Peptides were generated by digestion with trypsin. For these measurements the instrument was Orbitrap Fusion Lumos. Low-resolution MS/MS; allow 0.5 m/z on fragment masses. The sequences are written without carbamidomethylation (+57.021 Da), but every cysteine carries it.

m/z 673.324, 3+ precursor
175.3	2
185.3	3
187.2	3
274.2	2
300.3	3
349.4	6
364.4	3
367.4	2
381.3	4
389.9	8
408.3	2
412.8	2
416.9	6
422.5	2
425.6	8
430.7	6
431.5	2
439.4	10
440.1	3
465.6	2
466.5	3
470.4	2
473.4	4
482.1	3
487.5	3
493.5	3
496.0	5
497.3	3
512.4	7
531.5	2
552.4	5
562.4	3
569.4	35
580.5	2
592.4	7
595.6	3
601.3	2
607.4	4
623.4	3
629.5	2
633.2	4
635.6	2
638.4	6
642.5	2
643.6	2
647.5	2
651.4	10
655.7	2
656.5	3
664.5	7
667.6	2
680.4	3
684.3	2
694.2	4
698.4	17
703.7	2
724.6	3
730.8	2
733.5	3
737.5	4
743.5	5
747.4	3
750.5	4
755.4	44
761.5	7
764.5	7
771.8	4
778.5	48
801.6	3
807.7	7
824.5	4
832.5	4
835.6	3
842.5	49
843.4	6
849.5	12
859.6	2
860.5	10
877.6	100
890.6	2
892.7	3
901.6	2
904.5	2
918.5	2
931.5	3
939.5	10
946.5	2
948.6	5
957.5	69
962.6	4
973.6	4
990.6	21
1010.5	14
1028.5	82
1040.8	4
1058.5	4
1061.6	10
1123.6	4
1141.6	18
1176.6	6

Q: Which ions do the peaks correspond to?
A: 349.4: y3, 512.4: y4, 569.4: y5, 698.4: y6, 755.4: y7, 842.5: y8, 957.5: y9, 1028.5: y10, 1141.6: y11, 364.4: b3, 493.5: b4, 607.4: b5, 664.5: b6, 778.5: b7, 877.6: b8, 439.4: b8^2+, 990.6: b9, 1061.6: b10, 1176.6: b11, 552.4: y5-17, 680.4: y6-18, 824.5: y8-18, 939.5: y9-18, 1010.5: y10-18, 761.5: b7-17, 860.5: b8-17, 849.5: a8, 843.4: y8 13C

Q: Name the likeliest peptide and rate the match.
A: LIHENGNVLADSGEGYSSR
Conf.: confident, 99%

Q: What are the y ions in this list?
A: y3, y4, y5, y6, y7, y8, y9, y10 and y11.